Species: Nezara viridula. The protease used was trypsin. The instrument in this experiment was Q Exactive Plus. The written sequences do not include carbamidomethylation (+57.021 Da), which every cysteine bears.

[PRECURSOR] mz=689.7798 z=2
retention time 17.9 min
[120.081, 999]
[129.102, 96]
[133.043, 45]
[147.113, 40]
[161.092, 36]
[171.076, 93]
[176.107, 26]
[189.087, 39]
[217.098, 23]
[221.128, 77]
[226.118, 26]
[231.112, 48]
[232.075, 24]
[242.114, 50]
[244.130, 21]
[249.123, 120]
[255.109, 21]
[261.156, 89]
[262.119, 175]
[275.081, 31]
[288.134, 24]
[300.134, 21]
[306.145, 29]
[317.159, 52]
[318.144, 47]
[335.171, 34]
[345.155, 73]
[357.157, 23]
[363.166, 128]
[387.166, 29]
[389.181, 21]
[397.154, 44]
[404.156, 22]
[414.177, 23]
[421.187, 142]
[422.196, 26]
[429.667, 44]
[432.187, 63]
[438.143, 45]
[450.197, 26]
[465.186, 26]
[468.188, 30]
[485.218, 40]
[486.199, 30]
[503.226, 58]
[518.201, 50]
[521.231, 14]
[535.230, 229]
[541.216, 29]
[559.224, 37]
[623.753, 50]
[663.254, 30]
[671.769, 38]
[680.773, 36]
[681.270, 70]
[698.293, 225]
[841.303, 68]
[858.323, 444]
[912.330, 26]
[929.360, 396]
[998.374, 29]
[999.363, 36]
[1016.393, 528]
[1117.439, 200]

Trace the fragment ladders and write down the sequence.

The 2+ precursor at m/z 689.7798 corresponds to a neutral mass of 1377.545 Da.

y ladder (C-terminus first), start = water + proton (19.018):
y1 147.113: +128.095 = K
y2 261.156: +114.043 = N
y3 421.187: +160.031 = C(+57.02)
y4 535.230: +114.043 = N
y5 698.293: +163.063 = Y
y6 858.323: +160.030 = C(+57.02)
y7 929.360: +71.037 = A
y8 1016.393: +87.033 = S
y9 1117.439: +101.046 = T
MH+ exceeds the last y ion by 261.11, corresponding to perhaps F + N (order unknown)

b ions read from the N-terminal end; the starting point is a proton (1.007):
b 262.119: +261.112 = perhaps F + N (order unknown)
b 363.166: +101.047 = T
b 450.197: +87.031 = S
b 521.231: +71.034 = A
b 681.270: +160.039 = C(+57.02)

Sequence with mass gaps: (261.112 Da)TSACYNCNK.

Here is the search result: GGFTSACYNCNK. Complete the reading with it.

GGF weighs 261.111, for the gap of 261.112.
The whole peptide comes to 1377.544 Da, against 1377.545 measured.

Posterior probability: 99%
Explained peaks: imm. F = 120.081; y1-18 = 129.102; imm. C(cam) = 133.043; y1 = 147.113; int(TS-28) = 161.092; int(TS-18) = 171.076; int(TS) = 189.087; int(FT-28) = 221.128; int(FT-18) = 231.112; int(AC) = 232.075; y2-17 = 244.130; int(FT) = 249.123; y2 = 261.156; b3 = 262.119; int(NC) = 275.081; int(GFT-18) = 288.134; int(GFT) = 306.145; a4 = 335.171; b4-18 = 345.155; b4 = 363.166; y3-17 = 404.156; y3 = 421.187; y6^2 = 429.667; b5-18 = 432.187; int(CYN) = 438.143; b5 = 450.197; y7^2 = 465.186; b6-18 = 503.226; y4-17 = 518.201; b6 = 521.231; y4 = 535.230; y9^2 = 559.224; y10-18^2 = 623.753; b7-18 = 663.254; p-18^2 = 680.773; b7 = 681.270; y5 = 698.293; y6-17 = 841.303; y6 = 858.323; y7-17 = 912.330; y7 = 929.360; y8-18 = 998.374; y8-17 = 999.363; y8 = 1016.393; y9 = 1117.439